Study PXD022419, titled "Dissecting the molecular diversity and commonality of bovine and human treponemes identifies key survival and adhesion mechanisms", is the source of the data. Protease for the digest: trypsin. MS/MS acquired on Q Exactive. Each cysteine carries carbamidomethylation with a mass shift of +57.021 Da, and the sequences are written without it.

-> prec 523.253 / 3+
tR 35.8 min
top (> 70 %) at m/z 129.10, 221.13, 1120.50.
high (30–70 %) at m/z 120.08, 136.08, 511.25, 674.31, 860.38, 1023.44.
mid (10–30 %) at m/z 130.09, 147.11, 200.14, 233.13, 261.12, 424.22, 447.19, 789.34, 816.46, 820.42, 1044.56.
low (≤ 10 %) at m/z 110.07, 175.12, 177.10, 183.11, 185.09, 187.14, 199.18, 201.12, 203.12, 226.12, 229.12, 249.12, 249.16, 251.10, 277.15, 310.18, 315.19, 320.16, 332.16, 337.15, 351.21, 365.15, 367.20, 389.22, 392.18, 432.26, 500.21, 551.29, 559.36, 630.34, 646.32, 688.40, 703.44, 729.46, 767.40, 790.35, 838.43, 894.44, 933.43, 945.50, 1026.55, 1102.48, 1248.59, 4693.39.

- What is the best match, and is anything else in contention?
  TFAKPYADYSGGYK (confidence 99%)

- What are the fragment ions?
  129.10 y1-H2O
221.13 a2
1120.50 y10
136.08 imm. Y
860.38 y8
511.25 y5
1023.44 y9
674.31 y6
120.08 imm. F
233.13 internal-PY-CO
789.34 y7
447.19 internal-PYAD
424.22 y4
147.11 y1
200.14 internal-AK
130.09 y1-NH3
261.12 internal-PY
249.12 b2
332.16 internal-PYA
310.18 y2
251.10 internal-YS
367.20 y3
1102.48 y10-H2O
389.22 internal-KPY
320.16 b3
894.44 b8
1248.59 y11
365.15 internal-YSGG
Probable co-eluting peptide: VEGAEALVTR/2 at m/z 522.79, with y1 175.12, b2 229.12, y5 559.36, y6 688.40, y8 816.46, y9 945.50